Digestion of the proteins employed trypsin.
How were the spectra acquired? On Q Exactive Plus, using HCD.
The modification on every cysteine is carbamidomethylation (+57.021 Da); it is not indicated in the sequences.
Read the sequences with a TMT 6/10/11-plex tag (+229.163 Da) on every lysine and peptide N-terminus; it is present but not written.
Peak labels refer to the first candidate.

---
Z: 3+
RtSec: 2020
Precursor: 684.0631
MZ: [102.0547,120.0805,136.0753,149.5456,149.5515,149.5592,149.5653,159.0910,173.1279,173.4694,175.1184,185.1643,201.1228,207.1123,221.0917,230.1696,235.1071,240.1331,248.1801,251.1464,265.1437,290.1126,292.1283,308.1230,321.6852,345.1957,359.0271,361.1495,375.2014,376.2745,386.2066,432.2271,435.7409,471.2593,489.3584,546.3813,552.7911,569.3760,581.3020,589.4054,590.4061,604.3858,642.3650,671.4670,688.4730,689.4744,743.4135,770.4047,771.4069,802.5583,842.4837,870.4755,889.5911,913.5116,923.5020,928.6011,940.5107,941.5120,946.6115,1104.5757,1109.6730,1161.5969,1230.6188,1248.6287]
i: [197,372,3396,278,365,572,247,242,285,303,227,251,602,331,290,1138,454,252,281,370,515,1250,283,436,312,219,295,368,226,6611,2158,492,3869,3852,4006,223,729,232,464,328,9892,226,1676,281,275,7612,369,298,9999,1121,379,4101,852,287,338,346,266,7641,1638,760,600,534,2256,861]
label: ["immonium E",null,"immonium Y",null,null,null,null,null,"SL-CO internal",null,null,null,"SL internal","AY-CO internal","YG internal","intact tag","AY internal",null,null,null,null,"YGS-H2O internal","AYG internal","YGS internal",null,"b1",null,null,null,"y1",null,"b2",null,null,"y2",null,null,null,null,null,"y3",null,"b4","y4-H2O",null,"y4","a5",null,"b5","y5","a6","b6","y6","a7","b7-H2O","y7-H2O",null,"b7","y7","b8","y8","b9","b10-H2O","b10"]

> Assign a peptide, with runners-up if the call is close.
DSPLEVAYGSLVTIK
Est. probability: 0.99
Other candidates: none

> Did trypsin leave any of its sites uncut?
None.